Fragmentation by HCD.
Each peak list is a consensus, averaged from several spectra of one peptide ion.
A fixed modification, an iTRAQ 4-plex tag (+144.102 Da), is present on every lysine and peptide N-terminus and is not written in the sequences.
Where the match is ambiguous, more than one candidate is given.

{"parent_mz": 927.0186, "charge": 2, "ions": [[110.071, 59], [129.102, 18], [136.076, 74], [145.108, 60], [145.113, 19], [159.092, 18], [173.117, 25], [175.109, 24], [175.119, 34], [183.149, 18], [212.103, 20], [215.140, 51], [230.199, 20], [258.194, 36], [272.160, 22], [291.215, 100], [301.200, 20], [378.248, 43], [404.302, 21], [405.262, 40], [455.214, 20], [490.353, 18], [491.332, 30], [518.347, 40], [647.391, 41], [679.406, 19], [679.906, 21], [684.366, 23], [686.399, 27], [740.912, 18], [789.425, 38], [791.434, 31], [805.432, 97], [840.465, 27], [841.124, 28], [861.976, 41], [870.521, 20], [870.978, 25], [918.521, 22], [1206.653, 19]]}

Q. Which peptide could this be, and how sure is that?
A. LFLEWDDLSVISK
Probability correct: 99%

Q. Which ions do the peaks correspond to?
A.
m/z 291.22: y1
m/z 378.25: y2
m/z 491.33: y3
m/z 1206.65: y9
m/z 258.19: b1
m/z 405.26: b2
m/z 518.35: b3
m/z 647.39: b4
m/z 789.43: y12-18^2
m/z 230.20: a1
m/z 490.35: a3
m/z 159.09: immonium W
m/z 145.11: tag ion

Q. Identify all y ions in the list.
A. y1, y2, y3 and y9.

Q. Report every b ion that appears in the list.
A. b1, b2, b3 and b4.

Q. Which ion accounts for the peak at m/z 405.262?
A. The identity of the m/z 405.262 peak is b2: the first 2 residues (LF), charge 1+.